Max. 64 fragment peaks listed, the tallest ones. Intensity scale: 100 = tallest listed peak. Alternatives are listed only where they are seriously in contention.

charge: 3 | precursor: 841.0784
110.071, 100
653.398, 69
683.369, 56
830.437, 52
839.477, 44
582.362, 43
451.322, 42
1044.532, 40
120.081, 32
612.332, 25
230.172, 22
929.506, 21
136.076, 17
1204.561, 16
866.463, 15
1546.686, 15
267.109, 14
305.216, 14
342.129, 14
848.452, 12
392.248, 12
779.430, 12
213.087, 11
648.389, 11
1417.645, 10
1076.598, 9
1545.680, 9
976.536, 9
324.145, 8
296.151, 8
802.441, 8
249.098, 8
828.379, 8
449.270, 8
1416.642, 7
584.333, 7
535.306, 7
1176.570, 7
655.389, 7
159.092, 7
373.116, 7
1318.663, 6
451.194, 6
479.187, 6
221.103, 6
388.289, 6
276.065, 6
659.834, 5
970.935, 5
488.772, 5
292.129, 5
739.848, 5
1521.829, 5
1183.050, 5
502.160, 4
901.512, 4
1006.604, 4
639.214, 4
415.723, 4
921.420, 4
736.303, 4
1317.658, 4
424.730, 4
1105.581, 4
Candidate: (+304.21)-SGYAFVDC(+57.02)PDEHWAMK(+304.21) (confidence 0.99)
Modified residues: a TMTpro tag on the N-terminus, carbamidomethylation on C8 and a TMTpro tag on K16
Elemental formula: C101[13C]14H167N23[15N]4O32S2
Theoretical neutral mass: 2520.2063 Da
Precursor error: +2.8 ppm
Intensity explained: 83%
Backbone bonds with an ion: 14 of 15
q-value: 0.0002
Observed mass: 2520.213 Da
Order not shown by the fragments: P9-D10
Fragment annotation:
- y1, 451.322
- y2, 582.362
- y3, 653.398
- y4, 839.477
- y5, 976.536
- y5^2+, 488.772
- y6, 1105.581
- y8, 1317.658
- b1, 392.248
- b2, 449.270
- b3, 612.332
- b4, 683.369
- b5, 830.437
- b6, 929.506
- b7, 1044.532
- b8, 1204.561
- b10, 1416.642
- b11, 1545.680
- a3, 584.333
- a5, 802.441
- a6, 901.512
- a8, 1176.570
- int. PD, 213.087
- int. EH-H2O, 249.098
- int. EH, 267.109
- int. DC(+57.02), 276.065
- int. GYA, 292.129
- int. HW-CO, 296.151
- int. HW, 324.145
- int. PDE, 342.129
- int. DC(+57.02)P, 373.116
- int. PDEH, 479.187
- int. C(+57.02)PDE, 502.160
- int. PDEHWA, 736.303
- Imm-H, 110.071
- Imm-F, 120.081
- Imm-Y, 136.076
- Imm-W, 159.092
- whole tag, 305.216
- y8 13C, 1318.663
- b10 13C, 1417.645
- b11 13C, 1546.686

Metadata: Material from Homo sapiens was analysed. For digestion, trypsin was used. Fragmentation technique: HCD.